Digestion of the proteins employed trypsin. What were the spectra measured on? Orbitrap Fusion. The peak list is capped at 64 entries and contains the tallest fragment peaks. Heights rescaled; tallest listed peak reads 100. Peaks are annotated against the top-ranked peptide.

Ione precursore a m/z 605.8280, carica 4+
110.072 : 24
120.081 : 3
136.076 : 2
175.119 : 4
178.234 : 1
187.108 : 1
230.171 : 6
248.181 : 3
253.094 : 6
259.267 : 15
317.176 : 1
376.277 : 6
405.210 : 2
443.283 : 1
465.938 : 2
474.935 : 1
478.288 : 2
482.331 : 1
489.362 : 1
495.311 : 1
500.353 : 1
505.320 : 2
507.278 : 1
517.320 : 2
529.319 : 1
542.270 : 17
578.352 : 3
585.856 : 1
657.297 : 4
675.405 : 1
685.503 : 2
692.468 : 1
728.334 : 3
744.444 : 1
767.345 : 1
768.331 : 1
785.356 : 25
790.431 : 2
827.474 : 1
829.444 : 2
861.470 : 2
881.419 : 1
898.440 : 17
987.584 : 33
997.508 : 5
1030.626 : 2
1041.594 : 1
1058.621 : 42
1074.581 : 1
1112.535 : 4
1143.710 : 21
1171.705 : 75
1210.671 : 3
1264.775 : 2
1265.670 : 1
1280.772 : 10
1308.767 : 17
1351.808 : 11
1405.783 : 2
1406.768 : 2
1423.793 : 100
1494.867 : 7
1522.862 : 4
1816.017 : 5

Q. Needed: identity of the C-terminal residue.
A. Arginine, written R.

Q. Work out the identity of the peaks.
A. y1 175.119; y3 405.210; y4 542.270; y5 657.297; y6 728.334; y7 785.356; y8 898.440; y9 997.508; y10 1112.535; b6 987.584; b7 1058.621; b8 1171.705; b9 1308.767; b10 1423.793; b11 1522.862; y7-H2O 767.345; y7-NH3 768.331; y8-NH3 881.419; b2-NH3 482.331; b4-NH3 692.468; b7-NH3 1041.594; b10-H2O 1405.783; b10-NH3 1406.768; a7 1030.626; a8 1143.710; a9 1280.772; a11 1494.867; HD internal 253.094; imm(H) 110.072; imm(Y) 136.076; tag ion 230.171

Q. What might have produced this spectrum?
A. (+229.16)-LRPLYDALHDVLGADHTER - 0.99

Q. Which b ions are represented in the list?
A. b6, b7, b8, b9, b10 and b11.

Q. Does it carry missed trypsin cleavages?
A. No.

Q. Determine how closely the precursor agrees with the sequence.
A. Theoretical m/z = 605.8276, thus error = +0.7 ppm.